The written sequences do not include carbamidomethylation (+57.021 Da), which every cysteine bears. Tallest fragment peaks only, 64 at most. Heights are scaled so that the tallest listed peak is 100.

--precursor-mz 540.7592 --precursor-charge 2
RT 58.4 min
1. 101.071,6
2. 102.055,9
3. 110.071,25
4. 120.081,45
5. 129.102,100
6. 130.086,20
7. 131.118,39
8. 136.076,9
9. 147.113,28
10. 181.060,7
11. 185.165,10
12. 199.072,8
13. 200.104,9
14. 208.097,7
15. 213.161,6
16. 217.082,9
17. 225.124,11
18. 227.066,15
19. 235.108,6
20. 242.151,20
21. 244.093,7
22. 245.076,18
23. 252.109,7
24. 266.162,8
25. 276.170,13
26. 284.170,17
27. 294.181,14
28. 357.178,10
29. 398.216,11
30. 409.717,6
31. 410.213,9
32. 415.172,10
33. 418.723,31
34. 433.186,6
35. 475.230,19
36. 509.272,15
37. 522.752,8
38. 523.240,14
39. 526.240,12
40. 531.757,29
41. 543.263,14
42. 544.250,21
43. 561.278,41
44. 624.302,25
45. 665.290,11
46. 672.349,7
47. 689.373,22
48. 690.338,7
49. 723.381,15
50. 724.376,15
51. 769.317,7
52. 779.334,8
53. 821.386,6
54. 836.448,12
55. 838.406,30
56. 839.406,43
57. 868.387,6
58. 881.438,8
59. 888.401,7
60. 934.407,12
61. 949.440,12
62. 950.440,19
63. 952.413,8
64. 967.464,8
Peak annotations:
- y1, 147.11
- y2, 284.17
- y3, 398.22
- y4, 561.28
- y5, 689.37
- y6, 836.45
- y6^2, 418.72
- b2, 245.08
- b7, 934.41
- y1-H2O, 129.10
- y1-NH3, 130.09
- y2-H2O, 266.16
- y4-NH3, 544.25
- y5-NH3, 672.35
- y6-NH3^2, 410.21
- b2-H2O, 227.07
- b4-NH3^2, 252.11
- b5-H2O, 665.29
- b6-H2O, 779.33
- a1, 102.06
- a2, 217.08
- prec-H2O^2, 531.76
- internal-FK, 276.17
- internal-YNH, 415.17
- H immonium, 110.07
- F immonium, 120.08
- Y immonium, 136.08
Best hit: EDFKYNHK (0.99)
Elemental formula: C49H69N13O15
Calculated mass: 1079.5036 Da
Bonds covered: 6 of 7
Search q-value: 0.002
Protein: External NADH-ubiquinone oxidoreductase 1, mitochondrial (NDE1, P40215)
Position in protein: 487-494
Organism: Saccharomyces cerevisiae
Neutral mass: 1079.504 Da
Specificity: one end was not made by the enzyme
Residues the ladder does not order: E1-D2

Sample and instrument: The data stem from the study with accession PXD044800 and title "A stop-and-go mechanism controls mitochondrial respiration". Species of origin: Saccharomyces cerevisiae. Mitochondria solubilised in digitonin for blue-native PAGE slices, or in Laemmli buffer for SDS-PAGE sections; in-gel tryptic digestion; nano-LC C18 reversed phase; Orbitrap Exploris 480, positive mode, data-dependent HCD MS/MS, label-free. Conditions of this sample: material: mitochondria. For digestion, trypsin was used. Instrument = Orbitrap Exploris 480.